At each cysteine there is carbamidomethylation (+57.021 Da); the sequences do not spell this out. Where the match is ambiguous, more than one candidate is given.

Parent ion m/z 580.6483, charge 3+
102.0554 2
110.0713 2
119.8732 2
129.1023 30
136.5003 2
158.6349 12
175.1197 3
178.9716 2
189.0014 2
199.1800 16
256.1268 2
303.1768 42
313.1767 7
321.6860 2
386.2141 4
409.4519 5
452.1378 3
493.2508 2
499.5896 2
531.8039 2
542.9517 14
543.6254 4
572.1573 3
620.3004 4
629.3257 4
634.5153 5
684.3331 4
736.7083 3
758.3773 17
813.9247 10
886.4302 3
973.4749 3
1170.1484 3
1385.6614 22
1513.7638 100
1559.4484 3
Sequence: LLKEQEIEDQKNPR [very strong, 99%]
Modified residues: none; Theoretical neutral mass: 1738.9214 Da; Intensity explained: 56%; Bonds covered: 7 of 13; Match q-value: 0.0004; Taxon: Homo sapiens
Identified fragments:
102.0554  imm. E
175.1197  y1
199.1800  a2
313.1767  y5-NH3(2+)
321.6860  y5(2+)
386.2141  y3
542.9517  y13(3+)
620.3004  y10-NH3(2+)
684.3331  y11-H2O(2+)
813.9247  y13(2+)
886.4302  y7
1385.6614  y11
1513.7638  y12

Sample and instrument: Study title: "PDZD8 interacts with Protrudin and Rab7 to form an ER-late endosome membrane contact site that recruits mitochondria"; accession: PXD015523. The material is from Homo sapiens. Sample details: strain: HCT116; material: cells; treatment: DSP crosslinking; extract: immunoprecipitation, on-bead tryptic digest. The peptides result from digestion with trypsin. Measurements were performed with Q Exactive Plus as the instrument. Note that fragments of known charge are reported as if singly charged.